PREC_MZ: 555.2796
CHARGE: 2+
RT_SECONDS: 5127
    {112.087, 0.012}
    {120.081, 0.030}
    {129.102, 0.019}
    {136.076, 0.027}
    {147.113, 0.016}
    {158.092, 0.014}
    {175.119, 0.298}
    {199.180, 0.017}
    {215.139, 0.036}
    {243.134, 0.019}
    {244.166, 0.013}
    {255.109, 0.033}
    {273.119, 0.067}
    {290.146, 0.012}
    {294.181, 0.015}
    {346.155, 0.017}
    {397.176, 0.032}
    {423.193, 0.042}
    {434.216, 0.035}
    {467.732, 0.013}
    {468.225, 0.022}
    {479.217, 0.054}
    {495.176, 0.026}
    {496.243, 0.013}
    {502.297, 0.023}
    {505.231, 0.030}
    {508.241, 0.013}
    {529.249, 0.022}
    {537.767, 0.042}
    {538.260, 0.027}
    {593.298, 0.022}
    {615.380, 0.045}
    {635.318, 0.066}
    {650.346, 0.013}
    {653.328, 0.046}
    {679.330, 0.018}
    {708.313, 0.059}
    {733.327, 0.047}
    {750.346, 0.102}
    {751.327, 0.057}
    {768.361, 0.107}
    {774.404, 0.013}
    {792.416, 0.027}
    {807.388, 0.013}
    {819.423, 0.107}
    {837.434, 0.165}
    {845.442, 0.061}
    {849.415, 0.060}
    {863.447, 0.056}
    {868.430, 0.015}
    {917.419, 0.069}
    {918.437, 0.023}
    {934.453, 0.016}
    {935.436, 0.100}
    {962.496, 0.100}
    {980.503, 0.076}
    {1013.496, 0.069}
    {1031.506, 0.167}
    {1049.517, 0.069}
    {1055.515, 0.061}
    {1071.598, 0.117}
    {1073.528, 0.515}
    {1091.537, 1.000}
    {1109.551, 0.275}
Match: EIVDLVLDR and a calcium ion in place of two protons (+37.947 Da), position not fixed by the fragments [45%] or EIVDIVLDR plus a calcium ion in place of two protons (+37.947 Da), site not determined [45%]
The I/L forms fit the peaks equally well.
Annotation under the best match: 175.119 [y1], 290.146 [y2], 502.297 [y4], 615.380 [y5], 768.361 [y6], 434.216 [y7^2+], 980.503 [y8], 243.134 [b2], 495.176 [b4], 935.436 [b8], 158.092 [y1-17], 273.119 [y2-17], 750.346 [y6-18], 751.327 [y6-17], 849.415 [y7-18], 962.496 [y8-18], 917.419 [b8-18], 215.139 [a2], 1109.551 [parent], 479.217 [int. IVD[Cation:Ca]L], 112.087 [imm R-17]

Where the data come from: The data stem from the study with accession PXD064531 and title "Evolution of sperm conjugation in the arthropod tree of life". The sample: organism: Cuerna striata; material: spermatostyles (pooled from several males); extract: SDS-PAGE gel slice, in-gel tryptic digest; fraction: gel slice 3. The protease used was trypsin. Spectra from Orbitrap Fusion Lumos.